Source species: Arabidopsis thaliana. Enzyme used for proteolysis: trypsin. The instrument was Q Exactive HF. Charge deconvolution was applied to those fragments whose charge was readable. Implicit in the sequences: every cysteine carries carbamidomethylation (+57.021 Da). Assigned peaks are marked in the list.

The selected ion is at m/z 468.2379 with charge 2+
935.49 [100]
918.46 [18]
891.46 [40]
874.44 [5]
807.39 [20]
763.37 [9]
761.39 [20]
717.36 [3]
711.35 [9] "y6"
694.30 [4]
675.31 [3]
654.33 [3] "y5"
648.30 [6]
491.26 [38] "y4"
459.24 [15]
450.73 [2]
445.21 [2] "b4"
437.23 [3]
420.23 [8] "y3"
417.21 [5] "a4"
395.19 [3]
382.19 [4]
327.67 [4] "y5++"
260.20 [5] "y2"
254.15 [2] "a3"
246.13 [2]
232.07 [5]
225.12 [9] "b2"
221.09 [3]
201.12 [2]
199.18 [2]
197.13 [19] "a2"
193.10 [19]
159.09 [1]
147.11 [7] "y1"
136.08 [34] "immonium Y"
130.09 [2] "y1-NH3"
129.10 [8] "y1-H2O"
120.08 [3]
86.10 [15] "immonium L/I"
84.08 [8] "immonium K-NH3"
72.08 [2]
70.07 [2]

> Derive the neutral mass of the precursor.
The value is 934.461 Da, the product of (m/z − 1.00728) and 2.

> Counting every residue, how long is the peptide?
Length: 8 residues.

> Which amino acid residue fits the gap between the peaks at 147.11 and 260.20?
Taking the difference yields 113.09, in agreement with leucine or isoleucine (L/I), residue mass 113.08.

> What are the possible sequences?
[Gln->pyro-Glu]-QLGYACIK
Certainty: very high, 99%

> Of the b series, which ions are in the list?
b2 and b4.

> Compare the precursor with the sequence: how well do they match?
Compared with the calculated m/z (468.2364), the error amounts to +3.2 ppm.

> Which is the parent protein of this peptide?
Transducin/WD40 repeat-like superfamily protein (TWD40-1, F4J0P2), residues 921 to 928 (other genes whose proteins hold it: 5).

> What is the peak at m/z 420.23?
m/z 420.23 corresponds to y3, i.e. the last 3 residues (CIK), charge 1+.